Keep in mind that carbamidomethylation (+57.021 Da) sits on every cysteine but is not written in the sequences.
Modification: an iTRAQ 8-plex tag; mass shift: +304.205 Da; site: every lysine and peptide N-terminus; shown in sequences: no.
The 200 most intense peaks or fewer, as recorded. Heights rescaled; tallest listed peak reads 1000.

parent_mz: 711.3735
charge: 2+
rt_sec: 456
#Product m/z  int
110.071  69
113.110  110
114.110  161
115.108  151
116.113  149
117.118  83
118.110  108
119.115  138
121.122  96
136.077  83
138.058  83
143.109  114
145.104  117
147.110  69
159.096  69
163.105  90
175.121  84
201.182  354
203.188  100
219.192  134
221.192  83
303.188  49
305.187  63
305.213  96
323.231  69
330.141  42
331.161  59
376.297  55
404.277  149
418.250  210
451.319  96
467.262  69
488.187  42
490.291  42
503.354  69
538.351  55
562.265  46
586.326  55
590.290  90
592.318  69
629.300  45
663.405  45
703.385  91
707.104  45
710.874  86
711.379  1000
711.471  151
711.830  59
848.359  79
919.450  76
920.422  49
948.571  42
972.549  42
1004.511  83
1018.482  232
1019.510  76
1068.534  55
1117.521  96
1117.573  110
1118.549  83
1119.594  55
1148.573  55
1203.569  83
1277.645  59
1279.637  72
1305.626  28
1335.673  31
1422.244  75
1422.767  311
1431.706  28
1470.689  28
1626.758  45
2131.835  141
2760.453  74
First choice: VVAEEGDGSVR 99%
Molecular formula: C52[13C]7H100N17[15N]O22
Cleavages seen: 7 of 10
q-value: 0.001
Residues the ladder does not order: G6-D7, G8-S9
Peak labels:
reporter ion	113.110
reporter ion	114.110
reporter ion	115.108
reporter ion	116.113
reporter ion	117.118
reporter ion	118.110
reporter ion	119.115
reporter ion	121.122
y1	175.121
whole tag	305.213
b1	404.277
b2	503.354
y6	590.290
precursor 2+	711.379
y8	848.359
b7	1004.511
y10	1018.482
b9	1148.573

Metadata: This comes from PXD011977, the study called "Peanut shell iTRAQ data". The sample derives from Arachis hypogaea. Sample conditions: run type: fraction series; material: shell; extract: high-pH reversed-phase peptide fraction; itraq channels: mixed treatment conditions. Peptides were generated by digestion with trypsin. The peptides were measured on TripleTOF 5600.